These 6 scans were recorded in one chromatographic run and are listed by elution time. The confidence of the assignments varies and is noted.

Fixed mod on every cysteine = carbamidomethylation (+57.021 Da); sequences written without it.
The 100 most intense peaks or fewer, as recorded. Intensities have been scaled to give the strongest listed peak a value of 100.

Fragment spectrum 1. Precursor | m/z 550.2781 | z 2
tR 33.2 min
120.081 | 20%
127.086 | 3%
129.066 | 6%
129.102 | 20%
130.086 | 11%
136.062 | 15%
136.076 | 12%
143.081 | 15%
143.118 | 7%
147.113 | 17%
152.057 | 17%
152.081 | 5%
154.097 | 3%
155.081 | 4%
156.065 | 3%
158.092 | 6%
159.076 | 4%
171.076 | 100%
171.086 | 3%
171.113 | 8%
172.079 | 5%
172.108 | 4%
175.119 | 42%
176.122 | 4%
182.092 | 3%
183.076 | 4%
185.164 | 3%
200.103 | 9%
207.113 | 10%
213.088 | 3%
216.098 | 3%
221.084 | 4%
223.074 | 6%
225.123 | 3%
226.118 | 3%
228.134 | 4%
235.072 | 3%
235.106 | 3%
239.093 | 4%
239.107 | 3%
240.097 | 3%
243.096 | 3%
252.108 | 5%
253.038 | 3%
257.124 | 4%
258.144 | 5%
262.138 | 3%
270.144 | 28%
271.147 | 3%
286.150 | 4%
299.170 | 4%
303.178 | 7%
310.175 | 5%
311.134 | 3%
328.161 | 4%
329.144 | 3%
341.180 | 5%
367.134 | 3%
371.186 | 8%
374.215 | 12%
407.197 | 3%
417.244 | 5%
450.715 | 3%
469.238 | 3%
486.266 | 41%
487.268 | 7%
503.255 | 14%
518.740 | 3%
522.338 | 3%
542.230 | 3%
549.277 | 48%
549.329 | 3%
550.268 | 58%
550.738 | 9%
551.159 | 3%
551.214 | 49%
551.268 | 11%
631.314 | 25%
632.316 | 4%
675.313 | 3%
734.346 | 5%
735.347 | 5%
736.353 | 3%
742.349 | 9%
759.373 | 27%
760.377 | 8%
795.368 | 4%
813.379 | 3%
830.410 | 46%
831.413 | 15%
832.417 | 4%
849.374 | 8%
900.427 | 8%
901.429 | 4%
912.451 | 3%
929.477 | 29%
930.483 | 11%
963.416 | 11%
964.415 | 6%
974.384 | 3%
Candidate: (ac)-QVAQQEAQR
ID confidence: fairly confident, 90%
Modifications: acetylation on the N-terminus | Error: -0.1 ppm | Backbone bonds with an ion: 8 of 8 | Neutral mass: 1098.542 Da | Residues the ladder does not order: none
Assigned peaks: 175.119 (y1 +R), 303.178 (y2 +Q), 374.215 (y3 +A), 503.255 (y4 +E), 631.314 (y5 +Q), 759.373 (y6 +Q), 830.410 (y7 +A), 929.477 (y8 +V), 171.076 (b1 +(ac)-Q), 270.144 (b2 +V), 341.180 (b3 +A), 469.238 (b4 +Q), 158.092 (y1-NH3), 286.150 (y2-NH3), 742.349 (y6-NH3), 371.186 (y6-H2O++), 813.379 (y7-NH3), 407.197 (y7-NH3++), 912.451 (y8-NH3), 143.081 (a1), 143.118 (int(VA-CO)), 171.113 (int(VA)), 172.108 (int(AQ-CO)), 200.103 (int(AQ)), 257.124 (int(QQ)), 299.170 (int(VAQ)), 311.134 (int(QEA-H2O)), 328.161 (int(AQQ)), 329.144 (int(QEA)), 172.079 (b1 isotope), 176.122 (y1 isotope), 271.147 (b2 isotope), 632.316 (y5 isotope), 760.377 (y6 isotope), 831.413 (y7 isotope), 832.417 (y7 2nd isotope), 930.483 (y8 isotope)

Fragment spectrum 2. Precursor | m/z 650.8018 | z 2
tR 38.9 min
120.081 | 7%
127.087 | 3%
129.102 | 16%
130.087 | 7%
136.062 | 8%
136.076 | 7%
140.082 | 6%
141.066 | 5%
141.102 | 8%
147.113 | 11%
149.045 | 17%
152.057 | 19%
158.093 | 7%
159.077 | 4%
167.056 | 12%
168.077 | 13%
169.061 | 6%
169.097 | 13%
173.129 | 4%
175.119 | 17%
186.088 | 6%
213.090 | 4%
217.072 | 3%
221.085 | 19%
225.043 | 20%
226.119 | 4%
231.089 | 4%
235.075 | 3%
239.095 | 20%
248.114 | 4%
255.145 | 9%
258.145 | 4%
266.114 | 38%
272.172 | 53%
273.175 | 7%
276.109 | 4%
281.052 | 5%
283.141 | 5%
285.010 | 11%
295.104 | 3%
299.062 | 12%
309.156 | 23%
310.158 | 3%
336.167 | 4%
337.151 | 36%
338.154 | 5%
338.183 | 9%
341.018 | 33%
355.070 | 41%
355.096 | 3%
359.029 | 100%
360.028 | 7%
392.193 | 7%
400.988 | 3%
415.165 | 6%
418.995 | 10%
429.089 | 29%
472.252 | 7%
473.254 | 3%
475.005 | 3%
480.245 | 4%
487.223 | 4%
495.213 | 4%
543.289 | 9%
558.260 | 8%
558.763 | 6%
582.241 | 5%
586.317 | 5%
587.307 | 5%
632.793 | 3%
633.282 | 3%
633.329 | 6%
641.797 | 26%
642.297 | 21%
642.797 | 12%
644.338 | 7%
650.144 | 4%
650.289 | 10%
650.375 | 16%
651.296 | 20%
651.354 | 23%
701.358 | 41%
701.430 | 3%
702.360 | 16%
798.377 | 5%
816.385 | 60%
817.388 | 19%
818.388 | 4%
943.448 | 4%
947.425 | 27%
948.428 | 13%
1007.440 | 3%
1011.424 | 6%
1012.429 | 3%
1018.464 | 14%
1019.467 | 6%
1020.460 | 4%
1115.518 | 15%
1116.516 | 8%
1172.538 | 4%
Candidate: QGPAMDGTAAEPR
ID confidence: confident, 99%
Modifications: none | Error: +1.0 ppm | Backbone bonds with an ion: 11 of 12 | Neutral mass: 1299.589 Da | Residues the ladder does not order: A10-E11
Assigned peaks: 175.119 (y1 +R), 272.172 (y2 +P), 472.252 (y4 +AE), 543.289 (y5 +A), 644.338 (y6 +T), 701.358 (y7 +G), 816.385 (y8 +D), 947.425 (y9 +M), 1018.464 (y10 +A), 1115.518 (y11 +P), 558.260 (y11++), 1172.538 (y12 +G), 186.088 (b2 +QG), 283.141 (b3 +P), 798.377 (y8-H2O), 168.077 (b2-H2O), 169.061 (b2-NH3), 266.114 (b3-NH3), 336.167 (b4-H2O), 337.151 (b4-NH3), 582.241 (b6-H2O), 1011.424 (b11-H2O), 158.093 (a2), 255.145 (a3), 641.797 (parent-H2O++), 141.066 (int(GT-H2O)), 141.102 (int(PA-CO)), 159.077 (int(GT)), 169.097 (int(PA)), 226.119 (int(GPA)), 415.165 (int(PAMD)), 273.175 (y2 isotope), 338.154 (b4-NH3 isotope), 473.254 (y4 isotope), 558.763 (y11++ isotope), 642.297 (parent-H2O++ isotope), 642.797 (parent-H2O++ 2nd isotope), 702.360 (y7 isotope), 817.388 (y8 isotope), 818.388 (y8 2nd isotope), 948.428 (y9 isotope), 1012.429 (b11-H2O isotope), 1019.467 (y10 isotope), 1116.516 (y11 isotope)

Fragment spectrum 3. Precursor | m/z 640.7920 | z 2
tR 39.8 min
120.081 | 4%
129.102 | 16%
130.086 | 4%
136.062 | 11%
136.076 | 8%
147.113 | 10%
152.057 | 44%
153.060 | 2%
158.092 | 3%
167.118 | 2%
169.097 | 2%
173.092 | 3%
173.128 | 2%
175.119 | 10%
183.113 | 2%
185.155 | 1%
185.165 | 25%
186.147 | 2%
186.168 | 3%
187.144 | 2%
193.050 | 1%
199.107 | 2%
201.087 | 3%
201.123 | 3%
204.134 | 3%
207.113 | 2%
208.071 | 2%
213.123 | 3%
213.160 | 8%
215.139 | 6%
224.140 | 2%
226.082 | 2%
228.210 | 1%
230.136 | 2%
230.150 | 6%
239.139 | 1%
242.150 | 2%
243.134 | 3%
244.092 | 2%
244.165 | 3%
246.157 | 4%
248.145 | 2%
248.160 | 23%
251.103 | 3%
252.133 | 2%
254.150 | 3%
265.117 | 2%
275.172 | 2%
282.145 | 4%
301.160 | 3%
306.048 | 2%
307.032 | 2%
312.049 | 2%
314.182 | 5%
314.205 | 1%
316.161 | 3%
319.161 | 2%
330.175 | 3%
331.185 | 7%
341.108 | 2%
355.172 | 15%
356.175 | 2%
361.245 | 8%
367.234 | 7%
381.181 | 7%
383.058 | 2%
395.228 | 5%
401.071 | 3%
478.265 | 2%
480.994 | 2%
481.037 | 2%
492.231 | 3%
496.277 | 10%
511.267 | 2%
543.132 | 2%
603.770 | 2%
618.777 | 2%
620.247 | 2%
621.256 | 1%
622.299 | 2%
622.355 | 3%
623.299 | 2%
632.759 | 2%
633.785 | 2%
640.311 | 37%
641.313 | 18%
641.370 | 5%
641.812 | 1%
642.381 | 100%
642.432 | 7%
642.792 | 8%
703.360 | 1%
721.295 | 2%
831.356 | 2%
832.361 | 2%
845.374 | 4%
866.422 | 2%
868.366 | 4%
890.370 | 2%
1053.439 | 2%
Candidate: INGQFTDADDGK
ID confidence: leaning, 80%
Neutral mass: 1279.569 Da
Assigned peaks: 147.113 (y1 +K), 204.134 (y2 +G), 319.161 (y3 +D), 620.247 (y6 +DAD), 721.295 (y7 +T), 868.366 (y8 +F), 1053.439 (y10 +GQ), 129.102 (y1-H2O), 130.086 (y1-NH3), 120.081 (imm. F), 621.256 (y6 isotope)

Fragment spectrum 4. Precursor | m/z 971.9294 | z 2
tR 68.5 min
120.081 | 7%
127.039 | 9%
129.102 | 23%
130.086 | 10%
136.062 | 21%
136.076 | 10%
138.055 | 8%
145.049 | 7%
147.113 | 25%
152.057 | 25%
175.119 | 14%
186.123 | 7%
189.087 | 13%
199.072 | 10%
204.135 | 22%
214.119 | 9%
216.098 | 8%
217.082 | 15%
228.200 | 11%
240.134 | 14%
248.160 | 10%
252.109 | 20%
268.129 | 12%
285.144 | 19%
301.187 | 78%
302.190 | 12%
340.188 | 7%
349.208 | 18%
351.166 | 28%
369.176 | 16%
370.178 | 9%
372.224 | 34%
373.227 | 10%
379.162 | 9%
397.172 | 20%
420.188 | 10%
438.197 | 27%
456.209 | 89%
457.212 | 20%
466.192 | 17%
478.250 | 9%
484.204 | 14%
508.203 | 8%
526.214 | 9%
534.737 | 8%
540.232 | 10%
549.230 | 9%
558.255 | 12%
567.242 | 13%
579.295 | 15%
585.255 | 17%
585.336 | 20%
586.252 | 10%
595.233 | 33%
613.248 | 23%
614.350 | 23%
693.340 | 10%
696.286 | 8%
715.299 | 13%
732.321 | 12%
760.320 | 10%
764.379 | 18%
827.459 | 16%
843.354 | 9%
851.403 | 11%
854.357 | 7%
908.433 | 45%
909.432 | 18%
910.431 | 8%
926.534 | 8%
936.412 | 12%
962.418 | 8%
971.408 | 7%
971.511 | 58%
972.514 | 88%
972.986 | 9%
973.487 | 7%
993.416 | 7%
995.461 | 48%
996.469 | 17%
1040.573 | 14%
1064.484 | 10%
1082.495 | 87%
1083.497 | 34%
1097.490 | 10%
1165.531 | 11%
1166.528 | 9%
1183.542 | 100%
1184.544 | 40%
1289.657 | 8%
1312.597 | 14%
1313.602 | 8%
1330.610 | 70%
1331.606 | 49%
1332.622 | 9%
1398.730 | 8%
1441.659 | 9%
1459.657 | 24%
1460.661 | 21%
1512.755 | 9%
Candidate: SEN(-nh3)GLEFTSSGSANTETTK
ID confidence: leaning, 70%
Neutral mass: 1941.844 Da
Assigned peaks: 147.113 (y1 +K), 248.160 (y2 +T), 349.208 (y3 +T), 478.250 (y4 +E), 579.295 (y5 +T), 693.340 (y6 +N), 764.379 (y7 +A), 851.403 (y8 +S), 908.433 (y9 +G), 995.461 (y10 +S), 1082.495 (y11 +S), 1183.542 (y12 +T), 1330.610 (y13 +F), 1459.657 (y14 +E), 217.082 (b2 +SE), 484.204 (b5 +N(-nh3)GL), 613.248 (b6 +E), 760.320 (b7 +F), 129.102 (y1-H2O), 130.086 (y1-NH3), 1064.484 (y11-H2O), 1165.531 (y12-H2O), 1312.597 (y13-H2O), 199.072 (b2-H2O), 466.192 (b5-H2O), 595.233 (b6-H2O), 843.354 (b8-H2O), 189.087 (a2), 456.209 (a5), 585.255 (a6), 732.321 (a7), 216.098 (int(NT)), 268.129 (int(N(-nh3)GL)), 397.172 (int(EN(-nh3)GL)), 120.081 (imm. F), 457.212 (a5 isotope), 909.432 (y9 isotope), 910.431 (y9 2nd isotope), 996.469 (y10 isotope), 1083.497 (y11 isotope), 1166.528 (y12-H2O isotope), 1184.544 (y12 isotope), 1313.602 (y13-H2O isotope), 1331.606 (y13 isotope), 1460.661 (y14 isotope)

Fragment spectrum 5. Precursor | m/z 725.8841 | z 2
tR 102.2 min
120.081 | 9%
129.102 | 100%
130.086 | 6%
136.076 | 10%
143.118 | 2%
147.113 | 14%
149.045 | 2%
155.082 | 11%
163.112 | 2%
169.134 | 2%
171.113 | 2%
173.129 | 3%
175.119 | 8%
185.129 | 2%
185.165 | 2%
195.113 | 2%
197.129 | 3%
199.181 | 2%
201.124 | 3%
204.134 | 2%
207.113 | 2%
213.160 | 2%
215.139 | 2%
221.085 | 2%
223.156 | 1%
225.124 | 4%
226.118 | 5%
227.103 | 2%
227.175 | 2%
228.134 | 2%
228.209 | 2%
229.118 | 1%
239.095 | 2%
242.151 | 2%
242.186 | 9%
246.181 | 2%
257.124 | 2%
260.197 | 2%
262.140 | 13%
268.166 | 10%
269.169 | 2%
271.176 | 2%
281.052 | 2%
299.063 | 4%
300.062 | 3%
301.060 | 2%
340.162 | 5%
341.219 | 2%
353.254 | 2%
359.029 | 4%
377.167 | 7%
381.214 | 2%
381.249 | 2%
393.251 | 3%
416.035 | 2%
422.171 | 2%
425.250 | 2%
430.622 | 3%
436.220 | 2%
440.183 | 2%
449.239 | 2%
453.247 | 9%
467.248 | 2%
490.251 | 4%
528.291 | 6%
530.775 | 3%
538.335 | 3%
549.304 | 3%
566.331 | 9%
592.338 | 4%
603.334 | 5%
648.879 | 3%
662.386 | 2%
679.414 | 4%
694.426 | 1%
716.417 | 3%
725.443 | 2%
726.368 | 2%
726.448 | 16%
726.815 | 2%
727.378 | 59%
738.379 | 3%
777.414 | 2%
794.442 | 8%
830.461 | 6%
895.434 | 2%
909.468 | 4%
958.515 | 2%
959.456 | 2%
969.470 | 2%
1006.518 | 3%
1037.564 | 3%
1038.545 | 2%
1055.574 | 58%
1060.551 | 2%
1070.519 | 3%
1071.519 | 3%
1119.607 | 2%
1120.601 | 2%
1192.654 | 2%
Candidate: PGLLTNTM(ox)DVFVK
ID confidence: fairly confident, 90%
Modifications: oxidation on M8 | Error: -0.1 ppm | Backbone bonds with an ion: 8 of 12 | Neutral mass: 1449.754 Da | Specificity: one end was not made by the enzyme | Residues the ladder does not order: P1-G2, N6-D9
Assigned peaks: 147.113 (y1 +K), 246.181 (y2 +V), 393.251 (y3 +F), 969.470 (y8), 1070.519 (y9 +T), 155.082 (b2 +PG), 268.166 (b3 +L), 381.249 (b4 +L), 959.456 (b9), 129.102 (y1-H2O), 130.086 (y1-NH3), 1006.518 (y9-CH4SO), 1119.607 (y10-CH4SO), 353.254 (a4), 120.081 (imm. F), 269.169 (b3 isotope), 1071.519 (y9 isotope), 1120.601 (y10-CH4SO isotope)

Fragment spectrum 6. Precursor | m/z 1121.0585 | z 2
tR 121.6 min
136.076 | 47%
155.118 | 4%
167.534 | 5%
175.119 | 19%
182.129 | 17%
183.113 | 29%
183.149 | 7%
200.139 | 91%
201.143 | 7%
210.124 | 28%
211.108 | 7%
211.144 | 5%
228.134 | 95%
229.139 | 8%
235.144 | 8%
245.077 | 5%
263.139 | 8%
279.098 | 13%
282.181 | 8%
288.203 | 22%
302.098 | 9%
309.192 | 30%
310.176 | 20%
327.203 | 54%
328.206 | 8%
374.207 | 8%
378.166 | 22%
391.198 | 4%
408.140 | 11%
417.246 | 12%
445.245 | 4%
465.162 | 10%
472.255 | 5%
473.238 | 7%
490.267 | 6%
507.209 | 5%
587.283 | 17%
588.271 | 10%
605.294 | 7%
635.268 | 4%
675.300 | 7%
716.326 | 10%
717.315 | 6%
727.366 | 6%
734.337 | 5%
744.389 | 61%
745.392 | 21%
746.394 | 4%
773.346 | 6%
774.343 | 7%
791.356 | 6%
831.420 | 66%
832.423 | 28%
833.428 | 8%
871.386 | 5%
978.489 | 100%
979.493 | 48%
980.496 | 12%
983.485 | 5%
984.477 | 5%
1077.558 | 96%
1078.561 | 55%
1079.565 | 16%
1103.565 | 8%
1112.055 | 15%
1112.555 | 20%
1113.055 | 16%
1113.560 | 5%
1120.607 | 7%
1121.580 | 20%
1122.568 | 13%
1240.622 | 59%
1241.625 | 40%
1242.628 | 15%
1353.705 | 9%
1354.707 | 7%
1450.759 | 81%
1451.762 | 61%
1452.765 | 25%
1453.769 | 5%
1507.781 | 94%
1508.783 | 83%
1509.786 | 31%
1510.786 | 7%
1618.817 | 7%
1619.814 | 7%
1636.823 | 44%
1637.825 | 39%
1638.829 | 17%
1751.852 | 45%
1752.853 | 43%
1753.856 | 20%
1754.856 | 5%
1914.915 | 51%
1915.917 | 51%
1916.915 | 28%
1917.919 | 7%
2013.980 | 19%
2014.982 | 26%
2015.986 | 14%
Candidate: QVVYDEGPLYVFSPTEELR
ID confidence: confident, 99%
Modifications: none | Error: +1.0 ppm | Backbone bonds with an ion: 15 of 18 | Neutral mass: 2240.102 Da | Specificity: one end was not made by the enzyme | Residues the ladder does not order: Q1-V2, P14-E16
Assigned peaks: 175.119 (y1 +R), 288.203 (y2 +L), 417.246 (y3 +E), 744.389 (y6 +PTE), 831.420 (y7 +S), 978.489 (y8 +F), 1077.558 (y9 +V), 1240.622 (y10 +Y), 1353.705 (y11 +L), 1450.759 (y12 +P), 1507.781 (y13 +G), 1636.823 (y14 +E), 1751.852 (y15 +D), 1914.915 (y16 +Y), 2013.980 (y17 +V), 228.134 (b2 +QV), 327.203 (b3 +V), 490.267 (b4 +Y), 605.294 (b5 +D), 734.337 (b6 +E), 791.356 (b7 +G), 727.366 (y6-NH3), 1618.817 (y14-H2O), 210.124 (b2-H2O), 211.108 (b2-NH3), 309.192 (b3-H2O), 310.176 (b3-NH3), 472.255 (b4-H2O), 473.238 (b4-NH3), 587.283 (b5-H2O), 588.271 (b5-NH3), 716.326 (b6-H2O), 717.315 (b6-NH3), 773.346 (b7-H2O), 871.386 (b8-NH3), 983.485 (b9-H2O), 200.139 (a2), 1112.055 (parent-H2O++), 183.149 (int(PL-CO)), 211.144 (int(PL)), 235.144 (int(VY-CO)), 245.077 (int(DE)), 263.139 (int(VY)), 279.098 (int(YD)), 302.098 (int(DEG)), 374.207 (int(PLY)), 378.166 (int(VYD)), 408.140 (int(YDE)), 465.162 (int(YDEG)), 507.209 (int(VYDE)), 136.076 (imm. Y), 201.143 (a2 isotope), 229.139 (b2 isotope), 328.206 (b3 isotope), 745.392 (y6 isotope), 746.394 (y6 2nd isotope), 832.423 (y7 isotope), 833.428 (y7 2nd isotope), 979.493 (y8 isotope), 980.496 (y8 2nd isotope), 1078.561 (y9 isotope), 1079.565 (y9 2nd isotope), 1112.555 (parent-H2O++ isotope), 1113.055 (parent-H2O++ 2nd isotope), 1113.560 (parent-H2O++ 3rd isotope), 1241.625 (y10 isotope), 1242.628 (y10 2nd isotope), 1354.707 (y11 isotope), 1451.762 (y12 isotope), 1452.765 (y12 2nd isotope), 1453.769 (y12 3rd isotope), 1508.783 (y13 isotope), 1509.786 (y13 2nd isotope), 1510.786 (y13 3rd isotope), 1619.814 (y14-H2O isotope), 1637.825 (y14 isotope), 1638.829 (y14 2nd isotope), 1752.853 (y15 isotope), 1753.856 (y15 2nd isotope), 1754.856 (y15 3rd isotope), 1915.917 (y16 isotope), 1916.915 (y16 2nd isotope), 1917.919 (y16 3rd isotope), 2014.982 (y17 isotope), 2015.986 (y17 2nd isotope)

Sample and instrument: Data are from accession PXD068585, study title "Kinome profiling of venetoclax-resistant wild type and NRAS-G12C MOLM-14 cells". Sample source (organism): Homo sapiens. The sample: strain: MOLM-14; material: cells; genotype: NRAS G12C; extract: multiplexed kinase inhibitor bead enrichment. The peptides result from digestion with trypsin. Fragment spectra were generated by HCD and measured on Q Exactive HF.